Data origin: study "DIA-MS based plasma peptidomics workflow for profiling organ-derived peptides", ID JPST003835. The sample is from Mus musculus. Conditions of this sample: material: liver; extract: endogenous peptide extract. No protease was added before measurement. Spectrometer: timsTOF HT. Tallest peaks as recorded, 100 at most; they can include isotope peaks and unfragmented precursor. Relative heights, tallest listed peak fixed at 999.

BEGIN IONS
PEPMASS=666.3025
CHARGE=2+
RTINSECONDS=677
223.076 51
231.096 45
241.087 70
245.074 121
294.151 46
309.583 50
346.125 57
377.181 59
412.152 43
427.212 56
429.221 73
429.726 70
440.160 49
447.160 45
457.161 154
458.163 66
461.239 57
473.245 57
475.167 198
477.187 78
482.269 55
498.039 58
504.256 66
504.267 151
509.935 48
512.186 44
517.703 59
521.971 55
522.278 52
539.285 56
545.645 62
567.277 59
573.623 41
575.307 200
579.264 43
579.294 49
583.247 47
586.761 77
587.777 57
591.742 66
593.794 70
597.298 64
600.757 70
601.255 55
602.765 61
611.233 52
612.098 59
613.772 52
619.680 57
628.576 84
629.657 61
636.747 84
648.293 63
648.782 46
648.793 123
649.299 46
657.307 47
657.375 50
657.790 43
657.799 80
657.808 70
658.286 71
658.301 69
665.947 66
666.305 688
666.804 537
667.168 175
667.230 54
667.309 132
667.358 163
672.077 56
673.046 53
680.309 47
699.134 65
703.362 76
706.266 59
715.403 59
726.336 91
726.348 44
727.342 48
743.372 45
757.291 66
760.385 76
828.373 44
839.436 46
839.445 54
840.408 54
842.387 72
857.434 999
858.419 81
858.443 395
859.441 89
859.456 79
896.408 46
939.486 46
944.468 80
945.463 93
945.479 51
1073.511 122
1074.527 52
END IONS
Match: EEESPGQAKDEL
Probability correct: 99%
Modified residues: none
Error: +1.2 ppm
Protein: Calreticulin (Calr, P14211)
Protein positions: 405-416
Protein's organism: Mus musculus
Observed mass: 1330.590 Da
Order taken from the database: K9-E11
Identified fragments:
- 857.434: y8
- 666.305: precursor++
- 666.804: precursor++ 13C
- 858.443: y8 13C
- 575.307: y5
- 475.167: b4
- 457.161: b4-H2O
- 504.267: y4
- 667.309: precursor++ 13C2
- 1073.511: y10
- 945.463: y9 13C
- 859.441: y8 13C2
- 944.468: y9
- 703.362: y6
- 760.385: y7
- 429.221: y8++
- 429.726: y8++ 13C
- 600.757: b11++
- 591.742: b11-H2O++
- 757.291: b7
- 458.163: b4-H2O 13C
- 597.298: int. PGQAKD
- 346.125: int. EES
- 482.269: int. PGQAK
- 601.255: b11++ 13C
- 840.408: y8-NH3
- 611.233: b6-H2O
- 945.479: y9 13C
- 839.436: y8-H2O
- 231.096: a2
- 657.790: precursor-NH3++